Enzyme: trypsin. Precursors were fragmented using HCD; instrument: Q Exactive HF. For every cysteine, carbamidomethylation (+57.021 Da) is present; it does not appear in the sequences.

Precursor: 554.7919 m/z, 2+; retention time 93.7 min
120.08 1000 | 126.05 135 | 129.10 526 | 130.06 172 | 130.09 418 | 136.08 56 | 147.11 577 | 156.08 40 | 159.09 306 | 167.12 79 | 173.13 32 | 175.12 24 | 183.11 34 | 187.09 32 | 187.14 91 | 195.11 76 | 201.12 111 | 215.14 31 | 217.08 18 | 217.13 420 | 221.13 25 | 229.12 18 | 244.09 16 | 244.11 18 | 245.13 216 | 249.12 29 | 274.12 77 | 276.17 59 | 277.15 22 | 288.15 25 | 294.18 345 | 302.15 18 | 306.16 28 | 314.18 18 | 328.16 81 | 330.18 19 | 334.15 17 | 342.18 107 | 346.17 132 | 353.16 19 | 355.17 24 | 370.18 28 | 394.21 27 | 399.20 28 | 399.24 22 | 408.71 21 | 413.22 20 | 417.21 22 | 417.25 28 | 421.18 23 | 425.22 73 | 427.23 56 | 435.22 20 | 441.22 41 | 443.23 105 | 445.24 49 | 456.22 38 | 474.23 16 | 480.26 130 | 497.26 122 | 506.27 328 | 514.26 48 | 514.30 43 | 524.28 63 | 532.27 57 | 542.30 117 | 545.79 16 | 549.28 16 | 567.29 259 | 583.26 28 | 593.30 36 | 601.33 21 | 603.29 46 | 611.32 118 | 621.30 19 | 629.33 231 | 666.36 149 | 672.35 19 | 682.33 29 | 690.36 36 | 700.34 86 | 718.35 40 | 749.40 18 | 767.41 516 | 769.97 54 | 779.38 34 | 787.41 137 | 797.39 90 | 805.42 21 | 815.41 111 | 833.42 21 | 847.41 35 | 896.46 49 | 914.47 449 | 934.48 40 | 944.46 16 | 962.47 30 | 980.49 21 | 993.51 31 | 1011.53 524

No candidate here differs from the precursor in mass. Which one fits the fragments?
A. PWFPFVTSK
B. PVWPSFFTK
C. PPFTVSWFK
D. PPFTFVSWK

Answer: C
How many b and y ions match? 4 for A, 8 for B, 16 for C and 10 for D.

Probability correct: 0.99
Fragment assignments: 120.08: imm. F, 129.10: y1-H2O, 130.09: y1-NH3, 147.11: y1, 159.09: imm. W, 167.12: a2, 173.13: int(TV-CO), 183.11: int(TV-H2O), 195.11: b2, 201.12: int(TV), 217.13: int(PF-CO), 221.13: int(FT-CO), 245.13: int(PF), 249.12: int(FT), 274.12: int(SW), 276.17: y2-H2O, 277.15: y2-NH3, 288.15: int(TVS), 294.18: y2, 306.16: int(WF-CO), 314.18: a3, 328.16: int(PFT-H2O), 334.15: int(WF), 342.18: b3, 346.17: int(PFT), 421.18: int(SWF), 425.22: b4-H2O, 435.22: int(FTVS), 443.23: b4, 445.24: int(PFTV), 474.23: int(TVSW), 480.26: y3, 497.26: y8-H2O^2, 506.27: y8^2, 514.30: a5, 524.28: b5-H2O, 532.27: int(PFTVS), 542.30: b5, 545.79: precursor-H2O^2, 549.28: y4-H2O, 567.29: y4, 601.33: a6, 611.32: b6-H2O, 629.33: b6, 666.36: y5, 718.35: int(PFTVSW), 749.40: y6-H2O, 767.41: y6, 787.41: a7, 797.39: b7-H2O, 815.41: b7, 896.46: y7-H2O, 914.47: y7, 934.48: a8, 944.46: b8-H2O, 962.47: b8, 993.51: y8-H2O, 1011.53: y8